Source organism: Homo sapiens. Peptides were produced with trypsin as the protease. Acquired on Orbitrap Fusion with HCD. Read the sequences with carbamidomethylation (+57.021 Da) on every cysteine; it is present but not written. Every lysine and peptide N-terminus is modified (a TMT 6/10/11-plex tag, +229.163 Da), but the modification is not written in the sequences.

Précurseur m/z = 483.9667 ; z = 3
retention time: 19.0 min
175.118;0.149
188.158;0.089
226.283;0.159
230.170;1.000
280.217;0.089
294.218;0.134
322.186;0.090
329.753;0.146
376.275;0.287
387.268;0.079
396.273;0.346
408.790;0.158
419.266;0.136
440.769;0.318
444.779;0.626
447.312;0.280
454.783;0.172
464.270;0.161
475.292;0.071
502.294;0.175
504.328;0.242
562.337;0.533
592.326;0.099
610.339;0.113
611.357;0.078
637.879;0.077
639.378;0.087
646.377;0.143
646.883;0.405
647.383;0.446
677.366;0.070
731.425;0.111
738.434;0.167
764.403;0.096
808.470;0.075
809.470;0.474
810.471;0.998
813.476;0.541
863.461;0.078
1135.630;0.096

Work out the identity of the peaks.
[(376.275, "y1"), (447.312, "y2"), (562.337, "y3"), (677.366, "y4"), (764.403, "y5"), (863.461, "y6"), (294.218, "b1++"), (387.268, "b3++"), (444.779, "b4++"), (502.294, "b5++"), (230.170, "intact tag")]

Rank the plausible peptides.
  KVSN[Deamidated]DAK (0.99)

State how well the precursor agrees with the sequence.
-1.7 ppm, based on a calculated m/z of 483.9675.

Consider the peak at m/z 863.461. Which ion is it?
It is y6 at m/z 863.461: the last 6 residues (VSNDAK), charge 1+.

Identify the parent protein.
Protein disulfide-isomerase A4 (PDIA4, P13667), residues 401 to 407.